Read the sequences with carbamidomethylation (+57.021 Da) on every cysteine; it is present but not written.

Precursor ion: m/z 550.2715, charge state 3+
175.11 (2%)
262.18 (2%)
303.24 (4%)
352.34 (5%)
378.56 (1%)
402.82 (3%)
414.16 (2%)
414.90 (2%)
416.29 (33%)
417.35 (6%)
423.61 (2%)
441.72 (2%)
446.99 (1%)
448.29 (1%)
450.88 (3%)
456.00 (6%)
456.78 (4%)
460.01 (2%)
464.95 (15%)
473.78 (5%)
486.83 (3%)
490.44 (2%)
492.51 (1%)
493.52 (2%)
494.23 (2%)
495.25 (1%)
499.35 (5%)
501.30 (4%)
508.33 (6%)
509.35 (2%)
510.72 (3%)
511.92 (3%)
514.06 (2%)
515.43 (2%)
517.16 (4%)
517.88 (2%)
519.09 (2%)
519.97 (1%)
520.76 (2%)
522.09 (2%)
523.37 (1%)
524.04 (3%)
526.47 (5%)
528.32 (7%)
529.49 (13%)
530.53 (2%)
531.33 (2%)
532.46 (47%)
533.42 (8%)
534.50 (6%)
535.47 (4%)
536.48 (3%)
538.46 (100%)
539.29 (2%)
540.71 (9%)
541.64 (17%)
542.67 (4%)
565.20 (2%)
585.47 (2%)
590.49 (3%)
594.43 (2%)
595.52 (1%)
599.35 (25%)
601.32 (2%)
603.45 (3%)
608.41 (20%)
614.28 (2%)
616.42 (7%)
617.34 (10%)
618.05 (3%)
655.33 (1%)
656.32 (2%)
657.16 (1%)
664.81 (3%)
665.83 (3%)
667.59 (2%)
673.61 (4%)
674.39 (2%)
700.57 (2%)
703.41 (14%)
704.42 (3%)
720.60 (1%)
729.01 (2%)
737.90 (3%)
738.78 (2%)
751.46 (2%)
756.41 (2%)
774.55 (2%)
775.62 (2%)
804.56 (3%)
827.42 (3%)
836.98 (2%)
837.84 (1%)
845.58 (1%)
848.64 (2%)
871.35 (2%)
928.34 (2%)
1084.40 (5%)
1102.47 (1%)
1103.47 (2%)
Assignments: [(303.24, "y2 +QR"), (416.29, "y3 +I"), (529.49, "y4 +I"), (616.42, "y5 +S"), (703.41, "y6 +S"), (804.56, "y7 +T"), (402.82, "y7++"), (473.78, "b8++"), (617.34, "b11++ +SSI"), (737.90, "b13++ +IQ"), (599.35, "y5-NH3"), (756.41, "b6-H2O"), (464.95, "b8-H2O++"), (608.41, "b11-H2O++"), (417.35, "y3 iso1"), (530.53, "y4 iso1"), (704.42, "y6 iso1")]
Best match: EETHYNATSSIIQR
Probability: 0.99
Other candidates: none found
Monoisotopic mass: 1647.7853 Da
Explained intensity: 31%
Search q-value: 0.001
From protein: Endoplasmic reticulum junction formation protein lunapark (LNP1, P38878)
Position in protein: 129-142
Taxon: Saccharomyces cerevisiae
Precursor neutral mass: 1647.793 Da

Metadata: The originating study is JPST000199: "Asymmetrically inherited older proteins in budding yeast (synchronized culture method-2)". Sample source (organism): Saccharomyces cerevisiae. enzyme=trypsin. MS instrument: LTQ Orbitrap. MS2 resolution: low (0.5 m/z tolerance).